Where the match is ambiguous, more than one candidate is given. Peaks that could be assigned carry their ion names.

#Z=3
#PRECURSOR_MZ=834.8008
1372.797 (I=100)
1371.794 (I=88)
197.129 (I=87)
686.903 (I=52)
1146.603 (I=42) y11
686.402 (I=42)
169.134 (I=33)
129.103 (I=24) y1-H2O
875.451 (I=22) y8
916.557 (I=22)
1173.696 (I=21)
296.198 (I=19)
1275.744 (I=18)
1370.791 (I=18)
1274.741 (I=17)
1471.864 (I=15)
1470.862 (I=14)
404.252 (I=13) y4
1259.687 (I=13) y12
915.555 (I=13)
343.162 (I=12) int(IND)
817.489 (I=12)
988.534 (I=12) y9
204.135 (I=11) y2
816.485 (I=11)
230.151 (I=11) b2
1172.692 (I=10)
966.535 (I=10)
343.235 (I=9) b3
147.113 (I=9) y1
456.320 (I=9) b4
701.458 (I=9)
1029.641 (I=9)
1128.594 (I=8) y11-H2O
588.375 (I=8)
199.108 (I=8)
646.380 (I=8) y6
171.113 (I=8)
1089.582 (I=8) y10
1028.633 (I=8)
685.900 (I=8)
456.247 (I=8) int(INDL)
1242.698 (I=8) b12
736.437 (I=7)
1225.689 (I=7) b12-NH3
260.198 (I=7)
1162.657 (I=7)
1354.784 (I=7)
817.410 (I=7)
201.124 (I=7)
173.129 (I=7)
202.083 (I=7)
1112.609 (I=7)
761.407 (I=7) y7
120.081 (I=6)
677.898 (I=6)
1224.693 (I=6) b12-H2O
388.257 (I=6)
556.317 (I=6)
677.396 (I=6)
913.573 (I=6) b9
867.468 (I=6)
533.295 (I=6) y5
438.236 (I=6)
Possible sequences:
1. TKLISISGINNTLGTINDLESIGK as its M+1 isotope | 0.90
PTMs: none
Chemical formula: C108H189N29O38
Theoretical neutral mass: 2500.3748 Da
Intensity explained: 25%

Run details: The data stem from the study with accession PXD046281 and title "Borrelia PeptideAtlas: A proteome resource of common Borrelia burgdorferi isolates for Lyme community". The biological material was derived from Borreliella burgdorferi. Recorded for this sample: run type: fraction series; strain: B31-5A4; extract: total proteome, high pH reversed-phase fractionation; fraction: fraction 12.